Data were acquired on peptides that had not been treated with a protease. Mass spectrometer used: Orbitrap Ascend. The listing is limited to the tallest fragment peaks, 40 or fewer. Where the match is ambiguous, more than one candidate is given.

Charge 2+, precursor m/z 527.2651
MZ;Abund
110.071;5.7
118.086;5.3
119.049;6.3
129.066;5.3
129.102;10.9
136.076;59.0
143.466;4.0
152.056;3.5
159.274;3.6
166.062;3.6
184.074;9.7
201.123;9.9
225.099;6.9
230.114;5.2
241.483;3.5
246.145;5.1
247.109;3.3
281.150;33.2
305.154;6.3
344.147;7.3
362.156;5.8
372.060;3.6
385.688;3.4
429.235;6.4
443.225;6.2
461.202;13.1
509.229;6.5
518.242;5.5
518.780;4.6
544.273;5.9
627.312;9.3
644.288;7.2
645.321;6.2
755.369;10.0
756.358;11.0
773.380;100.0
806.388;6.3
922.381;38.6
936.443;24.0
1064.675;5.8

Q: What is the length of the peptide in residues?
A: Peptide length = 9 residues.

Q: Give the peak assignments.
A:
* 118.086 = y1
* 281.150 = y2
* 443.225 = b4
* 544.273 = b5
* 645.321 = b6
* 773.380 = b7
* 936.443 = b8
* 627.312 = b6-H2O
* 755.369 = b7-H2O
* 756.358 = b7-NH3
* 230.114 = internal-TQ
* 136.076 = Y immonium

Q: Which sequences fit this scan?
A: KQADTTQYV (very strong, 99%)

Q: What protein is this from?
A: Platelet-derived growth factor receptor alpha (PDGFRA, P16234), residues 735 to 743.